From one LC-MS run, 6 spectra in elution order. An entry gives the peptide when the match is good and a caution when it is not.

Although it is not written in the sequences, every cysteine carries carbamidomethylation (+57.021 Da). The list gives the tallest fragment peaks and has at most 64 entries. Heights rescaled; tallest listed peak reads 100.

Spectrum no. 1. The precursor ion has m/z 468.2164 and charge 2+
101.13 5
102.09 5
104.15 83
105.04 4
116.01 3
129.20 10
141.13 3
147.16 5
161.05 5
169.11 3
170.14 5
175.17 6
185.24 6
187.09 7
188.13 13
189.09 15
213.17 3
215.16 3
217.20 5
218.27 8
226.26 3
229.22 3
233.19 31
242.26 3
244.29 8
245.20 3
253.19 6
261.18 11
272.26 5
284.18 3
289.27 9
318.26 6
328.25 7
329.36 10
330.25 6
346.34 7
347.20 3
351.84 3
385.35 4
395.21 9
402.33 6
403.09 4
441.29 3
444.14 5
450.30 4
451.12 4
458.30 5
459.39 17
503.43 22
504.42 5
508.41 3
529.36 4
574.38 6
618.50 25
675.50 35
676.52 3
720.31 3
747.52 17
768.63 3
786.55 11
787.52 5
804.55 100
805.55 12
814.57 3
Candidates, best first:
  MGEDTINR [0.99]
Calculated mass: 934.4178 Da
Bonds covered: 7 of 7
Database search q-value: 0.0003
Marked peaks:
* 804.55 = y7
* 618.50 = y5
* 503.43 = y4
* 459.39 = parent-H2O^2
* 747.52 = y6
* 189.09 = b2
* 805.55 = y7+i
* 786.55 = y7-H2O
* 289.27 = y2
* 175.17 = y1
* 318.26 = b3
* 402.33 = y3
* 504.42 = y4+i
* 272.26 = y2-NH3
* 385.35 = y3-NH3

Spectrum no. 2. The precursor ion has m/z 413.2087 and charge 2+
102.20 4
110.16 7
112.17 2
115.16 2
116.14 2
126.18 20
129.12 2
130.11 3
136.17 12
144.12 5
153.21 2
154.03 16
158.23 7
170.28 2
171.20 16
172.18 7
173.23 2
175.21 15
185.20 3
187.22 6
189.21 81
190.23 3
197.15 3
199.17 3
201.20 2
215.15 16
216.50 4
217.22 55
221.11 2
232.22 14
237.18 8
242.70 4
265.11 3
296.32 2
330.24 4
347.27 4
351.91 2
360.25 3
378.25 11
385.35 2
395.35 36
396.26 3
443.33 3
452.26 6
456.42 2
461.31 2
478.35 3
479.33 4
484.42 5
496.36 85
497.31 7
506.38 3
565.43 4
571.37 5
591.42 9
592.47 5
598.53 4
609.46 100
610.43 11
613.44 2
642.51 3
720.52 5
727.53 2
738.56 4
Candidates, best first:
  SELTYGR [0.99]
Calculated mass: 824.4028 Da
Bonds covered: 6 of 6
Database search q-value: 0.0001
Marked peaks:
* 609.46 = y5
* 496.36 = y4
* 189.21 = a2
* 217.22 = b2
* 395.35 = y3
* 215.15 = y2-NH3
* 175.21 = y1
* 232.22 = y2
* 136.17 = immonium Y
* 610.43 = y5+i
* 378.25 = y3-NH3
* 591.42 = y5-H2O
* 158.23 = y1-NH3
* 497.31 = y4+i
* 720.52 = y6-H2O
* 738.56 = y6
* 479.33 = y4-NH3
* 330.24 = b3
* 199.17 = b2-H2O
* 478.35 = y4-H2O
* 396.26 = y3+i

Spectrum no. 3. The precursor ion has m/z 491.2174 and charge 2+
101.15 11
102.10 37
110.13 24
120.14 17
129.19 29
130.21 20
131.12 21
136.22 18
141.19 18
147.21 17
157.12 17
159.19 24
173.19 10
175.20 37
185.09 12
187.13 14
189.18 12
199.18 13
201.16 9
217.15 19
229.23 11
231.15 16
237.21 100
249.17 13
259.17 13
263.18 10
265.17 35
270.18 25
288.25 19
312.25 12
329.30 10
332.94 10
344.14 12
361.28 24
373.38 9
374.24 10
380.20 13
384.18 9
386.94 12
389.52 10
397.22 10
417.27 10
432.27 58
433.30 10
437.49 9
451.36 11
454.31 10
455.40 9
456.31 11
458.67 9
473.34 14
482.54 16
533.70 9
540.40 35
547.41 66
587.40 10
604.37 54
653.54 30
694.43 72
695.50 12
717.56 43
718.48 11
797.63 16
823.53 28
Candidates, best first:
  ASEFDAADR [0.99]
Calculated mass: 980.4199 Da
Bonds covered: 6 of 8
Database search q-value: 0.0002
Marked peaks:
* 694.43 = y6
* 547.41 = y5
* 432.27 = y4
* 175.20 = y1
* 823.53 = y7
* 270.18 = b3-H2O
* 361.28 = y3
* 159.19 = b2
* 131.12 = a2
* 288.25 = b3
* 141.19 = b2-H2O
* 120.14 = immonium F
* 482.54 = parent-H2O^2
* 695.50 = y6+i
* 417.27 = b4-H2O
* 433.30 = y4+i

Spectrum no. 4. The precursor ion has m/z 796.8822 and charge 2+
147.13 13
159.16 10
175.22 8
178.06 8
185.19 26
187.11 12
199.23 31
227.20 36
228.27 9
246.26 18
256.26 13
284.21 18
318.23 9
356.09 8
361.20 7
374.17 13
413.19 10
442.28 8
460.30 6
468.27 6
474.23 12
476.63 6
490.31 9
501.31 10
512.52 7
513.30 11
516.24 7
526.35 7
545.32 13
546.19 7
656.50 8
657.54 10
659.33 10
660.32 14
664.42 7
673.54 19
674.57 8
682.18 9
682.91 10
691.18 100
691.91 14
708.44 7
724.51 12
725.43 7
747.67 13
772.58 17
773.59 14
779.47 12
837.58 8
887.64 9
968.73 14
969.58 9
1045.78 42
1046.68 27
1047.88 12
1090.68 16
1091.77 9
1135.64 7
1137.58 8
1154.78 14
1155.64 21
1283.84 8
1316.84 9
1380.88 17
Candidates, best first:
  VIPEGEMLSM[+15.9949]EDVK [0.80]
  VIPEGEM[+15.9949]LSMEDVK [0.15]
The peaks do not settle the modification site.
Marked peaks for the first candidate:
* 691.18 = y12^2
* 185.19 = a2
* 246.26 = y2
* 1380.88 = y12
* 968.73 = y8
* 1154.78 = y10
* 747.67 = y13^2
* 147.13 = y1
* 724.51 = y6
* 682.18 = y12-H2O^2
* 969.58 = y8+i
* 490.31 = y4
* 1283.84 = y11
* 1137.58 = y10-NH3
* 837.58 = y7
* 361.20 = y3
* 725.43 = y6+i

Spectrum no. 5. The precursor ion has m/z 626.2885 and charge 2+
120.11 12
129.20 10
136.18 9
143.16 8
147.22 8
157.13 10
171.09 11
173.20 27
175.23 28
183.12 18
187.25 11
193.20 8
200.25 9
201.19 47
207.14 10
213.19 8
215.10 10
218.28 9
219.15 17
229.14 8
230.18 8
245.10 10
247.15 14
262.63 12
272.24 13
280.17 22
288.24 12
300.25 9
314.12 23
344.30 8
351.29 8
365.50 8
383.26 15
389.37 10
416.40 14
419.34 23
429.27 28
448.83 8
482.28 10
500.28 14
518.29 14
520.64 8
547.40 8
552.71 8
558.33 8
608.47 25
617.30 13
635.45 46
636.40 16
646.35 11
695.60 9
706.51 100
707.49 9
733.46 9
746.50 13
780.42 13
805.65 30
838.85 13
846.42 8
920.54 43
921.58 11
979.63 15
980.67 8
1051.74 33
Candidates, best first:
  EAMDVATDMLR [0.99]
Calculated mass: 1250.5635 Da
Bonds covered: 8 of 10
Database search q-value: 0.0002
Marked peaks:
* 706.51 = y6
* 201.19 = b2
* 635.45 = y5
* 920.54 = y8
* 1051.74 = y9
* 805.65 = y7
* 175.23 = y1
* 429.27 = b4-H2O
* 173.20 = a2
* 419.34 = y3
* 314.12 = b3-H2O
* 183.12 = b2-H2O
* 636.40 = y5+i
* 288.24 = y2
* 921.58 = y8+i
* 707.49 = y6+i
* 552.71 = y10-H2O^2

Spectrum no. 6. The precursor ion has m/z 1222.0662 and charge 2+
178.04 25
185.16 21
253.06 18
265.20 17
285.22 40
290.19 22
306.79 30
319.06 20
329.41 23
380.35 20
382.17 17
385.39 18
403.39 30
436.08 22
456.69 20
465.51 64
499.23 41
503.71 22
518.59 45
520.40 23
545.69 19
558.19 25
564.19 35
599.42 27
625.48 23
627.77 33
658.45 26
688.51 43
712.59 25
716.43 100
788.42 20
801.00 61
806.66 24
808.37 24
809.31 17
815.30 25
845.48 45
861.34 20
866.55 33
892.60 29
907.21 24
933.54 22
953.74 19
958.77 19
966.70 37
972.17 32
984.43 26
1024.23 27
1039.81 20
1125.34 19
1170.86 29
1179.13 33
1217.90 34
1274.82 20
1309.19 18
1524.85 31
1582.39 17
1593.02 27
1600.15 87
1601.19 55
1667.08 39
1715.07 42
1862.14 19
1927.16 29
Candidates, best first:
  YSETTFDPGTQDANTVVVDIDR [0.90]
Calculated mass: 2442.1187 Da
Bonds covered: 8 of 21
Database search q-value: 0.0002
Marked peaks:
* 716.43 = y6
* 1600.15 = y15
* 1601.19 = y15+i
* 518.59 = y4
* 1715.07 = y16
* 403.39 = y3
* 599.42 = y5-H2O
* 290.19 = y2
* 380.35 = b3
* 1862.14 = y17
* 385.39 = y3-H2O

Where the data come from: The sample under study is from Deinococcus radiodurans R1 = ATCC 13939 = DSM 20539. Recorded for this sample: strain: R1 (ATCC 13939); material: whole-cell lysate; genotype: wild type; treatment: 8-oxoG-modified RNA bait; medium: TGY; time: harvested at OD600 0.8; extract: RNA affinity pull-down eluate. Digestion enzyme: trypsin. These are HCD spectra. Expect fragment mass errors of up to 0.5 m/z.